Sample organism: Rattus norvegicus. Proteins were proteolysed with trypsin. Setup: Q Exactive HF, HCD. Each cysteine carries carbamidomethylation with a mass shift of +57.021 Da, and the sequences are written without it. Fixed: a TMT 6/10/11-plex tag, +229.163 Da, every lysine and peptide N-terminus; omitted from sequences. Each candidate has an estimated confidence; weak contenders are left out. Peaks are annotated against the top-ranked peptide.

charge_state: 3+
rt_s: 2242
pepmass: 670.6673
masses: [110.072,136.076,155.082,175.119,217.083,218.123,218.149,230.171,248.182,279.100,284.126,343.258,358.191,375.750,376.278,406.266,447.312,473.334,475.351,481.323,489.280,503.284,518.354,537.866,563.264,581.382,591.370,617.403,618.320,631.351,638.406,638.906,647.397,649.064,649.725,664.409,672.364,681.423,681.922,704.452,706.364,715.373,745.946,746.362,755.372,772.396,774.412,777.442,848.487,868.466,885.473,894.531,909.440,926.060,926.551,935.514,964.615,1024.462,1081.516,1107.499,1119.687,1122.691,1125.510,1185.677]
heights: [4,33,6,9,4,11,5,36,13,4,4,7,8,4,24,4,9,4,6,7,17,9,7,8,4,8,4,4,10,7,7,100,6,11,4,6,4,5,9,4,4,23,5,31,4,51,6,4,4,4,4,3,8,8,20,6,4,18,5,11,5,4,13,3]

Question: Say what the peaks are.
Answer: y1 175.119, y5 489.280, y6 618.320, y7 715.373, y7^2 358.191, y8 772.396, y9 885.473, b1 343.258, b2 503.284, b3 631.351, b4 746.362, b5 909.440, b6 1024.462, b7 1125.510, y8-17 755.372, y9-17 868.466, b7-18 1107.499, int(GPE) 284.126, imm. Y 136.076, cleaved tag 230.171

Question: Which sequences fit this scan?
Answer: LCQDYDTIGPEGGSLR
Reliability: confident, 99%

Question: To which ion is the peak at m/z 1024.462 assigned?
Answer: Identity of m/z 1024.462: b6 - the first 6 residues (LCQDYD), charge 1+.

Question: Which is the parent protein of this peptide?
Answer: Ankyrin 1 (Ank1, A0A8I5ZJ94), residues 1110 to 1125.